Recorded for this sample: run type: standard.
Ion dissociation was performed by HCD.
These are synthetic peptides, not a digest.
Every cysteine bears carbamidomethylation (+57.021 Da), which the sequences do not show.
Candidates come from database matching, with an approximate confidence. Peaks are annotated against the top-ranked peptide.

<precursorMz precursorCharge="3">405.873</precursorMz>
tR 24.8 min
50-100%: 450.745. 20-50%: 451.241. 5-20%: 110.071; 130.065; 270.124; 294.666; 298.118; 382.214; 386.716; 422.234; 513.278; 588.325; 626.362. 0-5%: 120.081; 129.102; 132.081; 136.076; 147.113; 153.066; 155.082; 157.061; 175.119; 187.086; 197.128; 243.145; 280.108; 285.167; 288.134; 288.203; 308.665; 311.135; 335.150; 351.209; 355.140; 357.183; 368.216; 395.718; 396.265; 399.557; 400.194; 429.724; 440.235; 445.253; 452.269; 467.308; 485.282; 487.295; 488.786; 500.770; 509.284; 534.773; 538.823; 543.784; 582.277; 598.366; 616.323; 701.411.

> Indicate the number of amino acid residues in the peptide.
Number of residues: 10.

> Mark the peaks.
{"y1 +R": 175.119, "y2 +C": 335.150, "y5 +PLA": 616.323, "y5++": 308.665, "y6++ +R": 386.716, "y7++ +A": 422.234, "y8++ +G": 450.745, "y9++ +W": 543.784, "b2-H2O": 298.118, "b3-H2O": 355.140, "b5-H2O": 582.277, "a2": 288.134, "parent-NH3+++": 400.194, "internal-GAR": 285.167}

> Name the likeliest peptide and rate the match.
#1 EWGARPLACR 99%